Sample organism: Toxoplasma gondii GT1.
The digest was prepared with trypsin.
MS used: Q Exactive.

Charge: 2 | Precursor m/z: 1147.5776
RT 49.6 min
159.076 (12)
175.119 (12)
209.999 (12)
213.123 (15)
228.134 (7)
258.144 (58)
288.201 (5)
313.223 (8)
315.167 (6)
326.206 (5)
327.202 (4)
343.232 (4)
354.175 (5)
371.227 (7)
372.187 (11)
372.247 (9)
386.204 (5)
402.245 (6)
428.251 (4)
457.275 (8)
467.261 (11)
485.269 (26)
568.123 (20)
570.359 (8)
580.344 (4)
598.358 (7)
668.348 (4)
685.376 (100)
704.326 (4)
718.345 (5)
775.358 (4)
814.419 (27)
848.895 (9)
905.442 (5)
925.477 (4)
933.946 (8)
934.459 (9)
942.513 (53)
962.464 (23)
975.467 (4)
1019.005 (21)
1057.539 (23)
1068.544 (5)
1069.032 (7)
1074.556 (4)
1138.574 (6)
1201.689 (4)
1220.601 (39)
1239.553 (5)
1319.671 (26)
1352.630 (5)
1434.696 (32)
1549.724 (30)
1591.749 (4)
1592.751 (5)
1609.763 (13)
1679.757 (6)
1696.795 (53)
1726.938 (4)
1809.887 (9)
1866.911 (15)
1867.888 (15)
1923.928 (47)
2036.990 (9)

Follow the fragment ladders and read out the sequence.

The precursor's neutral mass is 2293.141 Da, given m/z 1147.5776 and charge 2+.

y series (read from the C-terminus; start 19.018, water plus a proton):
y1 175.119: +156.101 = R
y2 288.201: +113.082 = L/I
y3 402.245: +114.044 = N
y5 685.376: +283.131 = a gap, perhaps P + W
y6 814.419: +129.043 = E
y7 942.513: +128.094 = K
y8 1057.539: +115.026 = D
y9 1220.601: +163.062 = Y
y10 1319.671: +99.070 = V
y11 1434.696: +115.025 = D
y12 1549.724: +115.028 = D
y13 1696.795: +147.071 = F
y14 1809.887: +113.092 = L/I
y15 1866.911: +57.024 = G
y16 1923.928: +57.017 = G
Intact peptide (MH+) less the final y ion: 370.22 = an unassigned stretch

b series, N-terminal residue first, counted from a proton (1.007):
b2 159.076: +158.069 = a gap, perhaps A + S, or G + T
b3 258.144: +99.068 = V
b4 371.227: +113.083 = L/I
b5 428.251: +57.024 = G
b6 485.269: +57.018 = G
b7 598.358: +113.089 = L/I
b(n) 975.467: +377.109 = an unassigned stretch
b(n) 1352.630: +377.163 = an unassigned stretch
b(n) 1609.763: +257.133 = a gap, perhaps A + W, or E + K, or R + T

What the steps support is <158.069>VLGGLFDDVYDKE<283.131>NLR; they leave the rest open. I and L are not distinguished.

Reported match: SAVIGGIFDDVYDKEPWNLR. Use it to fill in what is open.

158.069: SA, 158.069 by calculation
283.131: PW, 283.132 by calculation
Its calculated mass is 2293.138 Da, and the precursor gives 2293.141.

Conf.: firm
Ions assigned:
175.12  y1 +R
288.20  y2 +L
402.25  y3 +N
685.38  y5 +PW
814.42  y6 +E
942.51  y7 +K
1057.54  y8 +D
1220.60  y9 +Y
1319.67  y10 +V
1434.70  y11 +D
1549.72  y12 +D
775.36  y12++
1696.80  y13 +F
848.90  y13++
1809.89  y14 +I
905.44  y14++
1866.91  y15 +G
933.95  y15++
1923.93  y16 +G
962.46  y16++
2036.99  y17 +I
1019.01  y17++
1068.54  y18++ +V
159.08  b2 +SA
258.14  b3 +V
371.23  b4 +I
428.25  b5 +G
485.27  b6 +G
598.36  b7 +I
975.47  b10 +FDD
1352.63  b13 +VYD
1609.76  b15 +KE
668.35  y5-NH3
925.48  y7-NH3
1679.76  y13-NH3
467.26  b6-H2O
580.34  b7-H2O
1591.75  b15-H2O
1592.75  b15-NH3
343.23  a4
457.28  a6
570.36  a7
1138.57  precursor-H2O++
228.13  int NL
327.20  int VIGG